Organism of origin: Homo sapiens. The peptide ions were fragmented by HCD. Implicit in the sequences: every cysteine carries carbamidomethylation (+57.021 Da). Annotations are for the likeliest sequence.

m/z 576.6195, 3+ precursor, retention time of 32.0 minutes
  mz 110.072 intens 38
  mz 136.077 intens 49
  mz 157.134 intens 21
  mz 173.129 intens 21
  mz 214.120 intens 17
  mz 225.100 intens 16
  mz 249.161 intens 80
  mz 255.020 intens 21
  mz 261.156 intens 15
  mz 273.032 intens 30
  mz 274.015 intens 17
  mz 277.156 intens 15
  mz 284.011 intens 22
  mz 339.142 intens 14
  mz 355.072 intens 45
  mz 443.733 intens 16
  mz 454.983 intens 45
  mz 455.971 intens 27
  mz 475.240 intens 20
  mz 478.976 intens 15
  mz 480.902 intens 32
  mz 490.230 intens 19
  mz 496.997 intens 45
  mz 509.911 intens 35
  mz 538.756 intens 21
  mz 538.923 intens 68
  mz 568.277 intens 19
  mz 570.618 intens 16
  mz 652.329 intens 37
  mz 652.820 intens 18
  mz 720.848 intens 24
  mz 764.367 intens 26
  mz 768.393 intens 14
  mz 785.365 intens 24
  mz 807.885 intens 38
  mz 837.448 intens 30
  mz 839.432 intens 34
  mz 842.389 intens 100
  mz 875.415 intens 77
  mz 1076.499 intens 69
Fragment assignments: y6 785.365, y7 +G 842.389, y8(2+) +H 490.230, y9 +P 1076.499, y9(2+) 538.756, y12(2+) +HNL 720.848, y12(3+) 480.902, y13(2+) +S 764.367, y13(3+) 509.911, y14(2+) +S 807.885, y14(3+) 538.923, b8(2+) 443.733, a2 173.129, precursor-18(3+) 570.618, internal SHN 339.142, Imm-H 110.072, Imm-Y 136.077
Plausible peptides:
1) LSSHNLPHGSTYQMR 99%
Chemical formula: C73H114N24O23S; Theoretical neutral mass: 1726.8209 Da; Precursor error: +9.1 ppm; Share of listed intensity explained: 47%; Cleavages seen: 7 of 14; Source protein: Mitochondrial import inner membrane translocase subunit TIM44 (TIMM44, O43615); Position in protein: 25-39; Protein's organism: Homo sapiens; Neutral mass: 1726.837 Da